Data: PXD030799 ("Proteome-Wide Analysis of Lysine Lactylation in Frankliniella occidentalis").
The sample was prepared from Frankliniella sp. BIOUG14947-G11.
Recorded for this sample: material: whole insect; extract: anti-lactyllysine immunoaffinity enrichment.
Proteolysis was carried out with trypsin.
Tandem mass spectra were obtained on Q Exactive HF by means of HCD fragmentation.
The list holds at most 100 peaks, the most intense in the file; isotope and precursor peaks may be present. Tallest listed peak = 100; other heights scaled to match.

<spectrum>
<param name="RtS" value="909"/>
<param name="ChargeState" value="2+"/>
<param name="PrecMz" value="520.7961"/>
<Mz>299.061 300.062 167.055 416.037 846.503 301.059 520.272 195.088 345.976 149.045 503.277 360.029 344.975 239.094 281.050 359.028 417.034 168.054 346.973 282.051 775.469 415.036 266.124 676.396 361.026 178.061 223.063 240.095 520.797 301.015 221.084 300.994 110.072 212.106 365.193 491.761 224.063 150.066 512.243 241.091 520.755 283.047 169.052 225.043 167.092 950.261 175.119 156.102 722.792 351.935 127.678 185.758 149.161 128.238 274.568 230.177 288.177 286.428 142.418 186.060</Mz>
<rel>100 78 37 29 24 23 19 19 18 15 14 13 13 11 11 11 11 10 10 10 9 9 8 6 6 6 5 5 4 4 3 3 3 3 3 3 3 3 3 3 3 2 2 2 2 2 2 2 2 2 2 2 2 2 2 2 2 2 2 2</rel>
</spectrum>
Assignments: imm(H) 110.072, a(2)+ 167.092, y(1)+ 175.119, b(2)+ 195.088, b(3)+ 266.124, y(4)++ 288.177, b(4)+ 365.193, precursor++ 520.797, y(5)+ 676.396, y(6)+ 775.469, y(7)+ 846.503
What it could be: {"GHAVTK[Lactyl]SLR": 0.85, "anything else": 0.15}
Formula: C44H77N15O14 | Calculated monoisotopic mass: 1039.5774 Da | Observed mass: 1039.578 Da